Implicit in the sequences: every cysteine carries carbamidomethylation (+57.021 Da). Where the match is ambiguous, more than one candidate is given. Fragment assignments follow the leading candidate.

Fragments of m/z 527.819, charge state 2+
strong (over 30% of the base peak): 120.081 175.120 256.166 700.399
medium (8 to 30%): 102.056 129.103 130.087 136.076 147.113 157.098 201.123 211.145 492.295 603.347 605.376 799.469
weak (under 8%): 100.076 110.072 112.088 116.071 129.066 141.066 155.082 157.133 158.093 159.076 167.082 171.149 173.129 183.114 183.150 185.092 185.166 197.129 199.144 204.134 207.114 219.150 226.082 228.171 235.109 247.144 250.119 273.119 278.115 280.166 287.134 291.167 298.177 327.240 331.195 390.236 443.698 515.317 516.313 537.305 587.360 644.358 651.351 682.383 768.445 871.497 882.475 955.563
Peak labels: {"700.40": "y6", "175.12": "y1", "256.17": "b3", "129.10": "a2", "157.10": "b2", "799.47": "y7", "201.12": "int(SL)", "603.35": "y5", "298.18": "int(PSL)", "280.17": "int(PSL-H2O)", "185.09": "int(PS)", "173.13": "int(SL-CO)", "158.09": "y1-NH3", "171.15": "int(VV-CO)", "516.31": "y4", "167.08": "int(PS-H2O)", "199.14": "int(VV)", "112.09": "imm R-NH3", "682.38": "y6-H2O", "197.13": "int(VP)", "955.56": "y9", "273.12": "y2-NH3", "228.17": "a3", "183.11": "int(SL-H2O)"}
Top hit: VGVVPSLIDR (99%)
Theoretical neutral mass: 1053.6182 Da; Share of listed intensity explained: 55%; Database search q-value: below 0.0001; Protein match: Ribokinase (rbsK, A0AA87TEX9); Measured neutral mass: 1053.623 Da; Order not fixed by the main ion series: L7-D9

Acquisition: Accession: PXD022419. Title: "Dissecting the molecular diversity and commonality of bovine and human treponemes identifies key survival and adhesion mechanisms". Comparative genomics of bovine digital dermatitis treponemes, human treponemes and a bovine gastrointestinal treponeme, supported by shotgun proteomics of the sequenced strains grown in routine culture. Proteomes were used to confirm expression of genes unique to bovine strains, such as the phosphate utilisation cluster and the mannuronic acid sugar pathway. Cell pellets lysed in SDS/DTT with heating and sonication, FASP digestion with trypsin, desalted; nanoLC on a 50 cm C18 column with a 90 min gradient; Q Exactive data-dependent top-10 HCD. Recorded for this sample: material: cell pellet. Cleaved with trypsin. Recorded on Q Exactive.